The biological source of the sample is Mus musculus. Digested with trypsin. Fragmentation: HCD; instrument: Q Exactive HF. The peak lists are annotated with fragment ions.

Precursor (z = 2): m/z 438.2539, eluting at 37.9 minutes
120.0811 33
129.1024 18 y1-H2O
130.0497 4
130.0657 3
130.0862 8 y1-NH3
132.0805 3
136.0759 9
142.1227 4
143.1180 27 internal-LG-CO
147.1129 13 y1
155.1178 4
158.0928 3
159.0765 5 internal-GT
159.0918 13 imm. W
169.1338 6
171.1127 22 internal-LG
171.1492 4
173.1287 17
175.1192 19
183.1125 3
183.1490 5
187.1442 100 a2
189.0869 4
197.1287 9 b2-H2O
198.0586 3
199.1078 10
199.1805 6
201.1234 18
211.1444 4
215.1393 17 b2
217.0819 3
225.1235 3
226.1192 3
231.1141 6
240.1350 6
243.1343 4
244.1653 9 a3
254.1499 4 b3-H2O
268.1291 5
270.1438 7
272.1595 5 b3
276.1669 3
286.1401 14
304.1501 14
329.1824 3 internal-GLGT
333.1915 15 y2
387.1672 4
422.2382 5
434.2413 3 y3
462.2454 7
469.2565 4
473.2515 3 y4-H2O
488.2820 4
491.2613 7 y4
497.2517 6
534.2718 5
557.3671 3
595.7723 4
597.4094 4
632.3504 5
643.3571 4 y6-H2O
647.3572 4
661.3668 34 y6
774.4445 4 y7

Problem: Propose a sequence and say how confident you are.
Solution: TLGLGTWK (0.99)

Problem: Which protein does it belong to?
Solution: Aldo-keto reductase family 1 member B1 (Akr1b1, P45376), residues 15 to 22.

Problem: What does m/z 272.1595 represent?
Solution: Ion b3 is the peak at m/z 272.1595: the first 3 residues (TLG), charge 1+.

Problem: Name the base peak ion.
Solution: What appears at m/z 187.1442 is a2, namely the first 2 residues (TL), charge 1+, minus CO.

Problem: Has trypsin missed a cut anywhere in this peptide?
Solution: No missed cleavages.